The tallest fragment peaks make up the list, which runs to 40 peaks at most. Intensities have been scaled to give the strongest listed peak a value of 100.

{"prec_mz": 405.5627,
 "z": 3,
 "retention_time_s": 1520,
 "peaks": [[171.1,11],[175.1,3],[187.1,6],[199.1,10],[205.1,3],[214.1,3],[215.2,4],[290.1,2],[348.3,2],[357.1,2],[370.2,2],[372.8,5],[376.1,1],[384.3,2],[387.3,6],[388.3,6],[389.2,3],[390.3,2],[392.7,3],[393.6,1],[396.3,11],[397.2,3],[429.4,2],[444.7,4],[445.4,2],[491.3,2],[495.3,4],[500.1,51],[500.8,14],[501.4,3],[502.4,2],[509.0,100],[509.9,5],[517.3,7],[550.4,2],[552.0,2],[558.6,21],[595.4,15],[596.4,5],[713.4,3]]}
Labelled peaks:
y(1)+	175.1
y(2)+	290.1
y(7)++	444.7
y(8)++	509.0
y(9)++	558.6
b(2)+	199.1
b(6)+	713.4
a(2)+	171.1
y(8)-H2O++ or y(8)-NH3++	500.1
Peptide call: VVQKEEVLDR
Confidence: 0.99
PTMs: none | Calculated mass: 1213.6667 Da | Mass error: -0.3 ppm | Intensity explained: 61% | Organism: Clostridioides difficile | Observed mass: 1213.666 Da

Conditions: Species of origin: Clostridioides difficile 050-P50-2011. Cells lysed by sonication in urea/thiourea/CHAPS buffer, acetone precipitation, SDS-PAGE with lanes cut into 10 slices, in-gel trypsin digestion; nanoLC (self-packed C18, 80 min acetic acid/acetonitrile gradient) on an Orbitrap Elite. Peptides were produced with trypsin as the protease. Instrument: LTQ Orbitrap Elite; fragmentation: CID. Fragment masses are of low resolution, good to about 0.5 m/z.